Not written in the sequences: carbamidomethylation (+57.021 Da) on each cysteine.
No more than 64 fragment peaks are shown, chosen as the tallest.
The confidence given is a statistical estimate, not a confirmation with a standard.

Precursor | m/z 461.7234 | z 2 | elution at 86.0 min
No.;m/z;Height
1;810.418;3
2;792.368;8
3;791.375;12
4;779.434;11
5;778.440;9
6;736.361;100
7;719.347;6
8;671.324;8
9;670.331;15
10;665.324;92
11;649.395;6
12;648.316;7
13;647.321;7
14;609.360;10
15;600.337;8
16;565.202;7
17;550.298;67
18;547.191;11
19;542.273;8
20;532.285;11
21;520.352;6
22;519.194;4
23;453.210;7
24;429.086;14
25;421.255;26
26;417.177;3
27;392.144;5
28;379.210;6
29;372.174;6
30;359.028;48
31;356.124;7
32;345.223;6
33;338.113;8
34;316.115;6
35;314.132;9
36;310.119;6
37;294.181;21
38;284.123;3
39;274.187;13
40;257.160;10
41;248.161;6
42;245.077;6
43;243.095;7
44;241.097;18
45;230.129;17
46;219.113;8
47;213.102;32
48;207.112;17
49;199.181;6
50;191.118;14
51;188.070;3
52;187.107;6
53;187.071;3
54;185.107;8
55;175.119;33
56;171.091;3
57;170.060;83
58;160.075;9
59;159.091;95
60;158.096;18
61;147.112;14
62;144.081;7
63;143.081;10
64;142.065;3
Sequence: WADEFVR
P(correct): 0.99
Mods: none
Chemical formula: C43H59N11O12
Monoisotopic mass: 921.4345 Da
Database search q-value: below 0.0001
Organism: Bdellovibrio bacteriovorus
Neutral mass: 921.432 Da
Stretches of unproven order: none
Peak identities:
m/z 159.091: immonium W
m/z 175.119: y1
m/z 187.071: internal-AD
m/z 230.129: a2
m/z 245.077: internal-DE
m/z 257.160: y2-NH3
m/z 274.187: y2
m/z 316.115: internal-ADE
m/z 392.144: internal-DEF
m/z 421.255: y3
m/z 453.210: p-NH3^2
m/z 532.285: y4-H2O
m/z 550.298: y4
m/z 665.324: y5
m/z 736.361: y6

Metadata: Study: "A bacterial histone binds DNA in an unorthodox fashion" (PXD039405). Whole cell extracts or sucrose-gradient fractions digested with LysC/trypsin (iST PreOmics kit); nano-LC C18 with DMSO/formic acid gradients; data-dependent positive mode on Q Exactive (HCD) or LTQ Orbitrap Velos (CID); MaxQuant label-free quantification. Sample details: organism: Bdellovibrio bacteriovorus; material: cells; extract: whole cell extract; method: Q Exactive, HCD, 120 min gradient. The digesting enzyme was trypsin. Which fragmentation method? HCD.